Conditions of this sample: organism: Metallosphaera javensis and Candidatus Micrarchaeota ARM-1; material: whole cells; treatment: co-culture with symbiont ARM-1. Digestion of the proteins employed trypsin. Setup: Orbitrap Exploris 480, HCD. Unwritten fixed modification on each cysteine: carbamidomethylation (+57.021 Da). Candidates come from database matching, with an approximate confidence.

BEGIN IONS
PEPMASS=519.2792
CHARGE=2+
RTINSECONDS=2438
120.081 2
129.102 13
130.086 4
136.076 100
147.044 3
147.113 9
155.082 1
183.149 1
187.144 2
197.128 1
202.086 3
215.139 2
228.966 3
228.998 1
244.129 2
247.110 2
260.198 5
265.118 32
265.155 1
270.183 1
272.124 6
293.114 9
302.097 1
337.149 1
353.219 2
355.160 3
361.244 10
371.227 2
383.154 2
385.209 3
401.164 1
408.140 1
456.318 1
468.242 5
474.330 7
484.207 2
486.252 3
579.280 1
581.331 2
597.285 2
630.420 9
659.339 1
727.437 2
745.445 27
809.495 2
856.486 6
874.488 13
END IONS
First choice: YEN[Deamidated]GVLTLK - very strong
Chemical formula: C47H76N10O16; Calculated monoisotopic mass: 1036.5441 Da; Mass error: -0.2 ppm; Share of listed intensity explained: 85%; Cleavages seen: 7 of 8; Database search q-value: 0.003
Interpreted peaks: y1-18 (129.10); y1-17 (130.09); Imm-Y (136.08); y1 (147.11); int LT-28 (187.14); int LT-18 (197.13); int LT (215.14); y2 (260.20); a2 (265.12); int GVL (270.18); int N[Deamidated]GV (272.12); b2 (293.11); int EN[Deamidated]G (302.10); y3 (361.24); int GVLT (371.23); int N[Deamidated]GVL (385.21); int EN[Deamidated]GV (401.16); b3 (408.14); y4-18 (456.32); y4 (474.33); y6 (630.42); y7-18 (727.44); y7 (745.45); y8-18 (856.49); y8 (874.49)